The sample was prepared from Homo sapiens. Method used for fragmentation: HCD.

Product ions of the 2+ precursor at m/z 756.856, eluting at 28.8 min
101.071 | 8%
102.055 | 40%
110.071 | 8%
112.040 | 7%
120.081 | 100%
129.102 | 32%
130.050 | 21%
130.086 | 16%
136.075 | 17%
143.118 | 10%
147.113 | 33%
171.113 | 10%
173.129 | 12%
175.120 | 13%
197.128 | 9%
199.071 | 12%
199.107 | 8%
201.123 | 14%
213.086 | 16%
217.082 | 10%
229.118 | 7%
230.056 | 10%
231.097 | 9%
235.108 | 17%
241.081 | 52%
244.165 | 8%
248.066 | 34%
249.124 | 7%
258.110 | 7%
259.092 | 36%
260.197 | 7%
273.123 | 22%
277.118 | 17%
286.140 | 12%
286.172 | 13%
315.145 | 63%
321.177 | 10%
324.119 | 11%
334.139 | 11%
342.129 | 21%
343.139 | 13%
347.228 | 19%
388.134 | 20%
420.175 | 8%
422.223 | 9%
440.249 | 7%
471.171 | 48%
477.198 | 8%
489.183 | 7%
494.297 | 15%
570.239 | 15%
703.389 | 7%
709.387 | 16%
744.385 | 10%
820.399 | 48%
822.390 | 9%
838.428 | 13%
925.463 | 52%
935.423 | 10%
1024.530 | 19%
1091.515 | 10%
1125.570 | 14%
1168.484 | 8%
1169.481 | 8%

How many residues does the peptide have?
Peptide length = 13 residues.

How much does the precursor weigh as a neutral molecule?
1511.697 Da, where the mass equals 2 times (m/z − 1.00728).

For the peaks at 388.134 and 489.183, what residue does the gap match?
The spacing of 101.049 matches threonine (T), whose residue mass is 101.048.

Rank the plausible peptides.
{"(ac)-SEETVSESQFSLK": "very high"}

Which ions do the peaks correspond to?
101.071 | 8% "imm. Q"
102.055 | 40% "a1"
110.071 | 8% "unknown"
112.040 | 7% "unknown"
120.081 | 100% "imm. F"
129.102 | 32% "y1-H2O"
130.050 | 21% "b1"
130.086 | 16% "y1-NH3"
136.075 | 17% "unknown"
143.118 | 10% "unknown"
147.113 | 33% "y1"
171.113 | 10% "unknown"
173.129 | 12% "internal-TV-CO"
175.120 | 13% "unknown"
197.128 | 9% "unknown"
199.071 | 12% "internal-SE-H2O"
199.107 | 8% "unknown"
201.123 | 14% "internal-TV"
213.086 | 16% "unknown"
217.082 | 10% "internal-SE"
229.118 | 7% "unknown"
230.056 | 10% "unknown"
231.097 | 9% "a2"
235.108 | 17% "internal-FS"
241.081 | 52% "b2-H2O"
244.165 | 8% "unknown"
248.066 | 34% "unknown"
249.124 | 7% "unknown"
258.110 | 7% "unknown"
259.092 | 36% "b2"
260.197 | 7% "y2"
273.123 | 22% "unknown"
277.118 | 17% "unknown"
286.140 | 12% "unknown"
286.172 | 13% "unknown"
315.145 | 63% "unknown"
321.177 | 10% "unknown"
324.119 | 11% "unknown"
334.139 | 11% "unknown"
342.129 | 21% "unknown"
343.139 | 13% "unknown"
347.228 | 19% "y3"
388.134 | 20% "b3"
420.175 | 8% "unknown"
422.223 | 9% "unknown"
440.249 | 7% "unknown"
471.171 | 48% "b4-H2O"
477.198 | 8% "unknown"
489.183 | 7% "b4"
494.297 | 15% "y4"
570.239 | 15% "b5-H2O"
703.389 | 7% "unknown"
709.387 | 16% "y6"
744.385 | 10% "unknown"
820.399 | 48% "unknown"
822.390 | 9% "unknown"
838.428 | 13% "y7"
925.463 | 52% "y8"
935.423 | 10% "unknown"
1024.530 | 19% "y9"
1091.515 | 10% "unknown"
1125.570 | 14% "y10"
1168.484 | 8% "unknown"
1169.481 | 8% "unknown"

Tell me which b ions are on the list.
b1, b2, b3 and b4.

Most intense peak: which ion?
Ion: imm. F. m/z: 120.081. Corresponds to the immonium ion of phenylalanine.

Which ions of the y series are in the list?
y1, y2, y3, y4, y6, y7, y8, y9 and y10.